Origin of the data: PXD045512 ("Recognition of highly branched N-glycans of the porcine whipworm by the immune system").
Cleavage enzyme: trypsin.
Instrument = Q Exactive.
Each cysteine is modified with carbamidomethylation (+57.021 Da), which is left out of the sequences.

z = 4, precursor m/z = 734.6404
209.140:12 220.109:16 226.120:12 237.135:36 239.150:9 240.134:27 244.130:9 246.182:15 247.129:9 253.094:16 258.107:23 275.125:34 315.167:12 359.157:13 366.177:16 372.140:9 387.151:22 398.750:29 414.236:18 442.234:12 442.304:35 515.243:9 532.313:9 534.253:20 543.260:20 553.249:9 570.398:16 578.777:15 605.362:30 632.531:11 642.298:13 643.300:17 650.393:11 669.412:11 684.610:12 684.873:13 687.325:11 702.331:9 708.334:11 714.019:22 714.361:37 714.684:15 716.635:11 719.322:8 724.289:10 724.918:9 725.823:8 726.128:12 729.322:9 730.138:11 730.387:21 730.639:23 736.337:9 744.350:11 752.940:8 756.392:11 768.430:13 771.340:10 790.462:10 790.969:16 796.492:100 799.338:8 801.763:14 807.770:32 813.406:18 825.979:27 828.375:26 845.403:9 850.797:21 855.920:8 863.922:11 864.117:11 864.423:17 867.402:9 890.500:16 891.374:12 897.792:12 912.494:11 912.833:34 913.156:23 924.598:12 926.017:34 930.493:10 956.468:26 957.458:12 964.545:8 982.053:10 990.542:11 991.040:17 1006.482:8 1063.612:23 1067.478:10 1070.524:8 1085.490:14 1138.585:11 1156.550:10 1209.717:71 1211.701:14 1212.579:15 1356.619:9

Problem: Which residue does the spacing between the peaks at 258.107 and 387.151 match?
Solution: The separation is 129.044, consistent with glutamate (E) at residue mass 129.043.

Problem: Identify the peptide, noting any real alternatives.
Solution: AEGEKPTDKEAEANQKPSTKPEKPVVK
Estimated confidence: 0.99
Other candidates: nothing close

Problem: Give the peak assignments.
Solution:
- 244.130: internal DK
- 246.182: y2
- 258.107: b3
- 315.167: internal GEK
- 359.157: a4
- 387.151: b4
- 398.750: y7++
- 414.236: internal KPST
- 442.304: y4
- 515.243: b5
- 534.253: b10-H2O++
- 543.260: b10++
- 570.398: y5
- 578.777: b11++
- 605.362: y11++
- 643.300: b12++
- 669.412: y12++
- 714.019: b20+++
- 724.918: y13-NH3++
- 730.138: p-H2O++++
- 730.387: p-NH3++++
- 730.639: p-NH3++++ iso1
- 790.462: y14++
- 790.969: y14++ iso1
- 796.492: y7
- 807.770: y22+++
- 825.979: y15++
- 828.375: b8
- 863.922: b16++
- 864.423: b24+++
- 890.500: y16++
- 912.494: y25+++
- 912.833: y25+++ iso1
- 924.598: y8
- 926.017: y17++
- 930.493: b26+++
- 956.468: b9
- 990.542: y18++
- 991.040: y18++ iso1
- 1006.482: b19++
- 1070.524: b20++
- 1156.550: b11
- 1209.717: y11
- 1356.619: b13

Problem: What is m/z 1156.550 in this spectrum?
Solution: m/z 1156.550 represents b11, namely the first 11 residues (AEGEKPTDKEA), charge 1+.

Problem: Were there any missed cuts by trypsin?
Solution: 1 found, after K9.

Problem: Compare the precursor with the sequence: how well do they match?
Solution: Theoretical m/z 734.6397; mass error +0.9 ppm.

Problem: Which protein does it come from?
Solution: DnaK family protein (M513_01426, A0A085N7S7), residues 554 to 580.